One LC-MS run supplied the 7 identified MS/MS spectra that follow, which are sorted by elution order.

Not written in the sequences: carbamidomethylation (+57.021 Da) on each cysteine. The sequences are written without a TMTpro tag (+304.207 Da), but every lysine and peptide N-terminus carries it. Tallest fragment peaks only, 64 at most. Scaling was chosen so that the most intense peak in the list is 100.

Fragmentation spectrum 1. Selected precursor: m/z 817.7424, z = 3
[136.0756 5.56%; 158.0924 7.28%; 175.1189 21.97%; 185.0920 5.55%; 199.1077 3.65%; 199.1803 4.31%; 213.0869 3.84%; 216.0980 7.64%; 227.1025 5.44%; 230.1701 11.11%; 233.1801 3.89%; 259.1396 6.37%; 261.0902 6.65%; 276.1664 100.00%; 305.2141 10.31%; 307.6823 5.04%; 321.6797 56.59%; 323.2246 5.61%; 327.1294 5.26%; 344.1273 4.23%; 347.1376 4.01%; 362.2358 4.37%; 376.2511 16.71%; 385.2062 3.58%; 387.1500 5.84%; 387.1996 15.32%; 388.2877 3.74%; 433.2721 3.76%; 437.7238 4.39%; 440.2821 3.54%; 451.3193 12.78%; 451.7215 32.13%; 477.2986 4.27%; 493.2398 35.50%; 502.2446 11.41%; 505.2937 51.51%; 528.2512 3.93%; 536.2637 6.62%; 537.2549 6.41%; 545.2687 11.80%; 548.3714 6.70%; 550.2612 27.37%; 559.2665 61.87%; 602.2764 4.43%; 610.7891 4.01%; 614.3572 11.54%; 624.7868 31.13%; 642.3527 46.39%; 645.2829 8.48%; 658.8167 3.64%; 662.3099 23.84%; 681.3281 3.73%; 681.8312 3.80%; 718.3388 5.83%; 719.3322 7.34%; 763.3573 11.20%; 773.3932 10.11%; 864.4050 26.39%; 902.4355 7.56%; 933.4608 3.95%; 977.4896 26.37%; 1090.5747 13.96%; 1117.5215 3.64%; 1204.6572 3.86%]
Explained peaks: y1 = 175.1189, y2 = 276.1664, y6 = 662.3099, y7 = 763.3573, y8 = 864.4050, y9 = 977.4896, y10 = 1090.5747, b1 = 376.2511, b2 = 505.2937, b3 = 642.3527, b3^2 = 321.6797, b4 = 773.3932, b4^2 = 387.1996, b5 = 902.4355, b5^2 = 451.7215, b6^2 = 502.2446, b7 = 1117.5215, b7^2 = 559.2665, b8^2 = 624.7868, b9^2 = 681.3281, y1-17 = 158.0924, y2-17 = 259.1396, y6-17 = 645.2829, b6-18^2 = 493.2398, b7-18^2 = 550.2612, a2 = 477.2986, a3 = 614.3572, int PS = 185.0920, int TP = 199.1077, int TN = 216.0980, int ME = 261.0902, int TNM = 347.1376, int PSSD = 387.1500, intact tag = 305.2141, b9^2+i = 681.8312
Best hit: AEHMETNMLILTTPSSDTR [secure, 99%]
Molecular formula: C96[13C]7H172N26[15N]2O36S2 | Calculated mass: 2450.2106 Da | Error: -2.1 ppm | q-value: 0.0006

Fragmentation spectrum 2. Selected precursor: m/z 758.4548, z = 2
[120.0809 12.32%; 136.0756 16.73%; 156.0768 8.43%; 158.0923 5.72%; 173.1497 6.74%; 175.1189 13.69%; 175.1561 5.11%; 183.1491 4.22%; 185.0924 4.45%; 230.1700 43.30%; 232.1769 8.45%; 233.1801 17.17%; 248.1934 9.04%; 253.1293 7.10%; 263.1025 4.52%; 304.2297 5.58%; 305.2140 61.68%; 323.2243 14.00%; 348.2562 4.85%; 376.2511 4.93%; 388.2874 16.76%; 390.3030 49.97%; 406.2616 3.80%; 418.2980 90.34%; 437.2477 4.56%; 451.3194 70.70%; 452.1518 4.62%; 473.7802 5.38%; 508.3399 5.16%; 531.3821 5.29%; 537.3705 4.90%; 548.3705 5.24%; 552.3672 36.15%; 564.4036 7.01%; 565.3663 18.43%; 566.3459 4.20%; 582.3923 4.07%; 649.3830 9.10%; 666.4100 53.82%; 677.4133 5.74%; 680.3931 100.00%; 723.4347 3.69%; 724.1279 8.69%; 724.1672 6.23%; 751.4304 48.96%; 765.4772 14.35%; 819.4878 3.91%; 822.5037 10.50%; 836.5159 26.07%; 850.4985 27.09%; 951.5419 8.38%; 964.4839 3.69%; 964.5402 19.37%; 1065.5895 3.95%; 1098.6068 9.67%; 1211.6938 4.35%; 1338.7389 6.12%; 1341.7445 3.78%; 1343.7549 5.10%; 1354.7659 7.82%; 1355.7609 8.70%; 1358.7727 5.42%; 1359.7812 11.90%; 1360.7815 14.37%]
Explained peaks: y1 = 451.3194, y2 = 552.3672, y3 = 666.4100, y4 = 765.4772, y5 = 836.5159, y6 = 951.5419, y7 = 1098.6068, b1 = 418.2980, b2 = 565.3663, b3 = 680.3931, b4 = 751.4304, b5 = 850.4985, b6 = 964.5402, b7 = 1065.5895, y3-17 = 649.3830, y5-17 = 819.4878, a1 = 390.3030, a2 = 537.3705, a4 = 723.4347, a5 = 822.5037, int FD = 263.1025, immonium F = 120.0809, intact tag = 305.2140
Best hit: LFDAVNTK [secure, 99%]
Molecular formula: C57[13C]14H116N12[15N]4O19 | Calculated mass: 1514.8954 Da | Error: -0.2 ppm | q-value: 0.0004

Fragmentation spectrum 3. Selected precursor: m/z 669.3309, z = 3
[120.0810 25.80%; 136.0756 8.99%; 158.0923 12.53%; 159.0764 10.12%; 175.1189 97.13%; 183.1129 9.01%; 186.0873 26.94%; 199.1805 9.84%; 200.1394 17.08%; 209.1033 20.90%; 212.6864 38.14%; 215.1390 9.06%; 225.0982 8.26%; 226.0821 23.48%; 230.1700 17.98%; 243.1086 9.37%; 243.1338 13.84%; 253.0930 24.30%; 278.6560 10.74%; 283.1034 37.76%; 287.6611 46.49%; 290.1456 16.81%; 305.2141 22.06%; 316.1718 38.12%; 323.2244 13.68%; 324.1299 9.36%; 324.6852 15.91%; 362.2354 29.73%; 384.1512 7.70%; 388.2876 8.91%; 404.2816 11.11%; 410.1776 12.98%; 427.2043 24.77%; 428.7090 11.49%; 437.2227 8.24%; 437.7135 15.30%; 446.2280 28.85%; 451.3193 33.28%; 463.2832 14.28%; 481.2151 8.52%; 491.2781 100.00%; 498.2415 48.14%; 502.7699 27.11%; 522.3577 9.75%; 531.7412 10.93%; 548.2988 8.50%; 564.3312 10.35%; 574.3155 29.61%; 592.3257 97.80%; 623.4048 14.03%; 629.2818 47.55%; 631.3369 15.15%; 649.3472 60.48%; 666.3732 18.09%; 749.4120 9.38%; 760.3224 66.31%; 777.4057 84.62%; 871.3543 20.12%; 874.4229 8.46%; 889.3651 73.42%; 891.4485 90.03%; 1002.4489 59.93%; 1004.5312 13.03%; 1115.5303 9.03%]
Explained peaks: y1 = 175.1189, y2 = 290.1456, y3 = 427.2043, y4 = 498.2415, y5 = 629.2818, y6 = 760.3224, y7 = 889.3651, y8 = 1002.4489, y9 = 1115.5303, b1 = 362.2354, b2 = 491.2781, b3 = 592.3257, b4 = 649.3472, b5 = 777.4057, b6 = 891.4485, b7 = 1004.5312, y1-17 = 158.0923, y3-17 = 410.1776, y4-17 = 481.2151, y7-18 = 871.3543, b3-18 = 574.3155, b4-18 = 631.3369, b6-17 = 874.4229, a2 = 463.2832, a3 = 564.3312, a5 = 749.4120, int TG = 159.0764, int GQ = 186.0873, int AH = 209.1033, int LE-28 = 215.1390, int HD-28 = 225.0982, int QN = 243.1086, int LE = 243.1338, int HD = 253.0930, int AHD = 324.1299, intact tag = 305.2141
Best hit: GETGQNLLEMMAHDR [secure, 99%]
Molecular formula: C76[13C]7H137N23[15N]2O28S2 | Calculated mass: 2004.9682 Da | Error: +1.3 ppm | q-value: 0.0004

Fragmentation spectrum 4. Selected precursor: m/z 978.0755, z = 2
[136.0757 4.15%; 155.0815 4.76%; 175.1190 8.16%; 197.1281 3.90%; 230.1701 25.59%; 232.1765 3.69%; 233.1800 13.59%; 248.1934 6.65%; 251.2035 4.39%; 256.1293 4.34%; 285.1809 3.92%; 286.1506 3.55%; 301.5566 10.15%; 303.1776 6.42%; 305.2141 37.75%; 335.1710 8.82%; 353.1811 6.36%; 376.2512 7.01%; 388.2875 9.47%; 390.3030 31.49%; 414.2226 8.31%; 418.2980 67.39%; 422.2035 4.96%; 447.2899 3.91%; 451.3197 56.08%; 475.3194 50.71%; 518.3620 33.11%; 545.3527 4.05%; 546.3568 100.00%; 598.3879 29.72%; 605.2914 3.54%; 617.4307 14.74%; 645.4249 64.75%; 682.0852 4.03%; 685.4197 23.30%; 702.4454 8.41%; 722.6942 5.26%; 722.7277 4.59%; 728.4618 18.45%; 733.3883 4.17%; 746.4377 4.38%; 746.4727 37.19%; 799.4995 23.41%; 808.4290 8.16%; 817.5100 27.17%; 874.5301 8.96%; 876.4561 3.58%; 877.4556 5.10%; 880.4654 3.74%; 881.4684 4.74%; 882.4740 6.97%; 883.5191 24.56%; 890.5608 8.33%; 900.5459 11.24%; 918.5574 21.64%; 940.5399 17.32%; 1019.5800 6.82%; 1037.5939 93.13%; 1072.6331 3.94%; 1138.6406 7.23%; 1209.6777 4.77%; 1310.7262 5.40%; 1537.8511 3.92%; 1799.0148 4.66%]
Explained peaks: y1 = 451.3197, y2 = 598.3879, y3 = 685.4197, y5 = 883.5191, y6 = 940.5399, y7 = 1037.5939, y8 = 1138.6406, y9 = 1209.6777, y10 = 1310.7262, y13 = 1537.8511, b1 = 418.2980, b2 = 475.3194, b3 = 546.3568, b4 = 645.4249, b5 = 746.4727, b6 = 817.5100, b7 = 918.5574, b9 = 1072.6331, y7-18 = 1019.5800, b5-18 = 728.4618, b6-18 = 799.4995, b7-18 = 900.5459, a1 = 390.3030, a3 = 518.3620, a4 = 617.4307, a7 = 890.5608, int PG = 155.0815, int TPG = 256.1293, int TPGP = 353.1811, intact tag = 305.2141
Best hit: LGAVTATPGPTSFK [secure, 99%]
Molecular formula: C77[13C]14H149N17[15N]4O25 | Calculated mass: 1954.1385 Da | Error: -1.0 ppm | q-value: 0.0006

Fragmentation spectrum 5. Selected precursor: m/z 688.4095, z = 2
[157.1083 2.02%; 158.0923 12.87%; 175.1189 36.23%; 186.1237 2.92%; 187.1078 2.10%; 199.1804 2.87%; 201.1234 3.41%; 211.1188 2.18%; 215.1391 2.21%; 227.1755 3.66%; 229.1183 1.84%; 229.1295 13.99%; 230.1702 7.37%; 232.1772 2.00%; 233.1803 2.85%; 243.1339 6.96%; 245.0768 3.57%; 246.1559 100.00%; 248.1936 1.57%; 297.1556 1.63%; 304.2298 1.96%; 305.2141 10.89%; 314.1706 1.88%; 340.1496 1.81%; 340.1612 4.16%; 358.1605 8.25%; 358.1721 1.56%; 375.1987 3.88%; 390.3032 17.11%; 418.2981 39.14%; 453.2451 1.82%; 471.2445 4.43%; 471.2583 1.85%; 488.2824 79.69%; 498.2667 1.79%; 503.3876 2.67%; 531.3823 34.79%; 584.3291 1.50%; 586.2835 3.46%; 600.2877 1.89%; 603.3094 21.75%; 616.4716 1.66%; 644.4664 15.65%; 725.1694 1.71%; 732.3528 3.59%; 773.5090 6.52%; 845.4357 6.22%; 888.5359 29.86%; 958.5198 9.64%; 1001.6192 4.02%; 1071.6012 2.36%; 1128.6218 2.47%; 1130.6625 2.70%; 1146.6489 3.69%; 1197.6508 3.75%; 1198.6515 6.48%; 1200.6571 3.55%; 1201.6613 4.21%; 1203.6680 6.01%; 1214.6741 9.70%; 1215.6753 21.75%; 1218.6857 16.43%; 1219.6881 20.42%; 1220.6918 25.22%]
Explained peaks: y1 = 175.1189, y2 = 246.1559, y3 = 375.1987, y4 = 488.2824, y5 = 603.3094, y6 = 732.3528, y7 = 845.4357, y8 = 958.5198, b1 = 418.2981, b2 = 531.3823, b3 = 644.4664, b4 = 773.5090, b5 = 888.5359, b6 = 1001.6192, b7 = 1130.6625, y1-18 = 157.1083, y1-17 = 158.0923, y2-17 = 229.1295, y3-17 = 358.1721, y4-17 = 471.2583, y5-17 = 586.2835, a1 = 390.3032, a2 = 503.3876, a3 = 616.4716, int LI-28 = 199.1804, int DL-28 = 201.1234, int IE-28 = 215.1391, int LI = 227.1755, int DL = 229.1183, int IE = 243.1339, int ED = 245.0768, int LEA = 314.1706, int IED-18 = 340.1496, int IED = 358.1605, int LIED = 471.2445, intact tag = 305.2141
Best hit: LLIEDLEAR [secure, 99%]
Molecular formula: C55[13C]7H107N13[15N]2O19 | Calculated mass: 1374.8043 Da | Error: +0.1 ppm | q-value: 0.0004

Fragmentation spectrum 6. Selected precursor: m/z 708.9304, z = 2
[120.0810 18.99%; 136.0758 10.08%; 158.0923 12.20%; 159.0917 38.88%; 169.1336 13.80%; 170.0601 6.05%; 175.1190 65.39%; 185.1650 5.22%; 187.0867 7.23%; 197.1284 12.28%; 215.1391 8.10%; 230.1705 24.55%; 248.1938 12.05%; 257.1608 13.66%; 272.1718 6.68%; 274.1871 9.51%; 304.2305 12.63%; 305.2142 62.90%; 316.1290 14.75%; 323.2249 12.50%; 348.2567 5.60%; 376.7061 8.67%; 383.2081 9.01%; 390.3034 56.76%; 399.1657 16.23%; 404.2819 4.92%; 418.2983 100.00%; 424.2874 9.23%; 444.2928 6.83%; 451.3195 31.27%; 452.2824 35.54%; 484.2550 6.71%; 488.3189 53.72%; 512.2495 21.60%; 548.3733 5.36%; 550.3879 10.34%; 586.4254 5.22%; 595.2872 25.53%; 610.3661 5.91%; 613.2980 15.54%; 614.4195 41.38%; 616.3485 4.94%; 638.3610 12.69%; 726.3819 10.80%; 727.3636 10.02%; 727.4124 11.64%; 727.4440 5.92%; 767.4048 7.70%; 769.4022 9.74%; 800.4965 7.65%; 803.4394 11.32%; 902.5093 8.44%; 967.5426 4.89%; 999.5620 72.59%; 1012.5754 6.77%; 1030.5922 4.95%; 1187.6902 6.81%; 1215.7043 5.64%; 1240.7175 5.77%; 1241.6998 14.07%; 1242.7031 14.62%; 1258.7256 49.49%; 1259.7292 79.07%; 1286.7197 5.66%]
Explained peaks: y1 = 175.1190, y2 = 274.1871, y4 = 488.3189, y6 = 803.4394, y7 = 902.5093, y8 = 999.5620, b1 = 418.2983, b3 = 614.4195, b4 = 800.4965, b6 = 1030.5922, y1-17 = 158.0923, y2-17 = 257.1608, b6-18 = 1012.5754, a1 = 390.3034, a3 = 586.4254, int PV-28 = 169.1336, int PV = 197.1284, int TI = 215.1391, int WE = 316.1290, int PVW = 383.2081, int PVWE = 512.2495, int PVWET = 613.2980, int PVWETI = 726.3819, immonium W = 159.0917, intact tag = 305.2142
Best hit: LPVWETIVR [secure, 99%]
Molecular formula: C61[13C]7H110N14[15N]2O16 | Calculated mass: 1415.8461 Da | Error: +0.1 ppm | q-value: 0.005

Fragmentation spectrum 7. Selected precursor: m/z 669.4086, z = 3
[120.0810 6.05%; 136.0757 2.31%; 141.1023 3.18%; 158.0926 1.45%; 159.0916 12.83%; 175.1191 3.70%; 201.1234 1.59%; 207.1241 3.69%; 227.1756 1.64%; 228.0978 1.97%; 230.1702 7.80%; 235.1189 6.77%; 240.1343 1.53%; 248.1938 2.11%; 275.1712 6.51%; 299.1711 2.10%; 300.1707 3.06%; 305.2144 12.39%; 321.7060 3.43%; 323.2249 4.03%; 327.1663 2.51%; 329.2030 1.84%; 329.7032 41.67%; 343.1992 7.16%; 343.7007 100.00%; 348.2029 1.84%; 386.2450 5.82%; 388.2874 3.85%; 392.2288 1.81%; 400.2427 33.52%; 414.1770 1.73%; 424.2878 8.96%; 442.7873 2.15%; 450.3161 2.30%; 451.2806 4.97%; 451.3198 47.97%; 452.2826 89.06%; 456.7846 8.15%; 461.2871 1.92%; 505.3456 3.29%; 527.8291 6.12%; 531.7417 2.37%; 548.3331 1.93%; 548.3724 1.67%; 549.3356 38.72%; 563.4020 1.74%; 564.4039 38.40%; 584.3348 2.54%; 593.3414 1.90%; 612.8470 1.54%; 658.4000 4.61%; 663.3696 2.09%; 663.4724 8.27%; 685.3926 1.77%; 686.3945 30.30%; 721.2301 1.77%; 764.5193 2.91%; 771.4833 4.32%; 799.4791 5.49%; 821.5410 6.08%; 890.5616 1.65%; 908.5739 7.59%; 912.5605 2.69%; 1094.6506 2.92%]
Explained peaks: y1 = 451.3198, y2 = 564.4039, y3 = 663.4724, y4 = 764.5193, y5 = 821.5410, y6 = 908.5739, y7 = 1094.6506, b1 = 452.2826, b2 = 549.3356, b3 = 686.3945, b3^2 = 343.7007, b4 = 799.4791, b4^2 = 400.2427, b5 = 912.5605, b5^2 = 456.7846, b7^2 = 593.3414, y6-18 = 890.5616, b7-18^2 = 584.3348, b8-18^2 = 612.8470, b9-18^2 = 663.3696, a1 = 424.2878, a3 = 658.4000, a4 = 771.4833, int TV = 201.1234, int PH-28 = 207.1241, int LL = 227.1756, int PH = 235.1189, int LW = 300.1707, int PHL = 348.2029, int PHLL = 461.2871, immonium F = 120.0810, immonium W = 159.0916, intact tag = 305.2144
Best hit: FPHLLWSGTVLK [secure, 99%]
Molecular formula: C85[13C]14H154N18[15N]4O21 | Calculated mass: 2005.2010 Da | Error: +1.5 ppm | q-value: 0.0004

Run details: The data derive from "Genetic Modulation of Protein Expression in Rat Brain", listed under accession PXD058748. The sample was taken from Rattus norvegicus. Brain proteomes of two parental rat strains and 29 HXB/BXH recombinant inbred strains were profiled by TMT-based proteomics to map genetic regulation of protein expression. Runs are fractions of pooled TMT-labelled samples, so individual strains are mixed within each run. Recorded for this sample: material: whole brain. Cleaved with trypsin. Precursors were fragmented using HCD; instrument: Orbitrap Fusion.